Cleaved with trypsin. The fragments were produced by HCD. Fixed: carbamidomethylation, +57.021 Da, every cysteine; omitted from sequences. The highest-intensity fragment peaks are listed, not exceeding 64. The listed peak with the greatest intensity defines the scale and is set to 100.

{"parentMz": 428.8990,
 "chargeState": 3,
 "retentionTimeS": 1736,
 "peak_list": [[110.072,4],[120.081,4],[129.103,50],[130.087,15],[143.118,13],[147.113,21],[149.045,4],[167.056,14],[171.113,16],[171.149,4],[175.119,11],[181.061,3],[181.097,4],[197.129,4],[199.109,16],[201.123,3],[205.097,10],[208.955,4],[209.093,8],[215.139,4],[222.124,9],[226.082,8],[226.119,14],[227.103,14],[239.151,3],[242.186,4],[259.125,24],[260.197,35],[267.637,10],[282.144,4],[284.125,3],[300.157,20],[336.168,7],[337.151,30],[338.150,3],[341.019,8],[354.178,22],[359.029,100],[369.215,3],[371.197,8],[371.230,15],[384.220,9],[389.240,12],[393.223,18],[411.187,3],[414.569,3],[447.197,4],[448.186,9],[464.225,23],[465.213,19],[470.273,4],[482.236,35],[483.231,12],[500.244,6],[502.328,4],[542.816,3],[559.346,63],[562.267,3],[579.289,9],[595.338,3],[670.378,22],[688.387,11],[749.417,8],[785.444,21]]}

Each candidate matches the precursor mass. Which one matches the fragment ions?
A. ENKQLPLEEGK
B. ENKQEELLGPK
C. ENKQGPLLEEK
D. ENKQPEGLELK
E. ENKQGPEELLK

Answer: D
Matches (b and y ions) = 4 for A, 4 for B, 4 for C, 9 for D and 6 for E.

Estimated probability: 0.99
Fragment matches:
mz,ion
129.10,y1-H2O
130.09,y1-NH3
147.11,y1
226.08,b2-H2O
242.19,y2-H2O
260.20,y2
282.14,int. EGL-H2O
284.13,int. PEG
300.16,int. EGL
354.18,b3-H2O
371.23,y3-H2O
384.22,y7-H2O²⁺
389.24,y3
393.22,y7²⁺
482.24,b4-H2O
500.24,b4
502.33,y4
559.35,y5
579.29,b5-H2O
670.38,y6-H2O
688.39,y6
785.44,y7